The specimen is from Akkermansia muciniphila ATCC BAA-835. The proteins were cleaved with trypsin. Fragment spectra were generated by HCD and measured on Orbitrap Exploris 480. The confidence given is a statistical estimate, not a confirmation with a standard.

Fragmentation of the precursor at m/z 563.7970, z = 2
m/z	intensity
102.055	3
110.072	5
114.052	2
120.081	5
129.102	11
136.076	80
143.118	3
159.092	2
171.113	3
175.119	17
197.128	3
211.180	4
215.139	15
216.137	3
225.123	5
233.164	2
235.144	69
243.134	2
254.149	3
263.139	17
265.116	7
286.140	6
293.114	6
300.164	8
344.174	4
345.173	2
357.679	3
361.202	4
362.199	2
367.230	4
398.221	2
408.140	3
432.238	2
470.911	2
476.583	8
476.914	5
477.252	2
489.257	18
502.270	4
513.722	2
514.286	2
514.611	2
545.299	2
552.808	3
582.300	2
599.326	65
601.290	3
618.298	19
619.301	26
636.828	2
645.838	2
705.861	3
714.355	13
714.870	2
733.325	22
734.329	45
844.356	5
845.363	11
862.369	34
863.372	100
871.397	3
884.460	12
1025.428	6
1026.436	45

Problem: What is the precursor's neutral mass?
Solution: By the relation M = (m/z − 1.00728) × 2, M is 1125.579 Da.

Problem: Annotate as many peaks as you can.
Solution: y1+ at 175.119 | y5+ at 502.270 | y6+ at 599.326 | y6++ at 300.164 | y7+ at 714.355 | y7++ at 357.679 | y9+ at 884.460 | b2+ at 243.134 | y6-NH3+ at 582.300 | b2-H2O+ at 225.123 | a1+ at 102.055 | a2+ at 215.139

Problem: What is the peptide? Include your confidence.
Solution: ELGLDPGAQAR - 99%
Apparently also in the isolation window: VYEDEGAWR/2 at m/z 562.75, with b2+ at 263.139 | y3+ at 432.238 | y4+ at 489.257 | y5+ at 618.298 | y6+ at 733.325 | y7+ at 862.369 | y8+ at 1025.428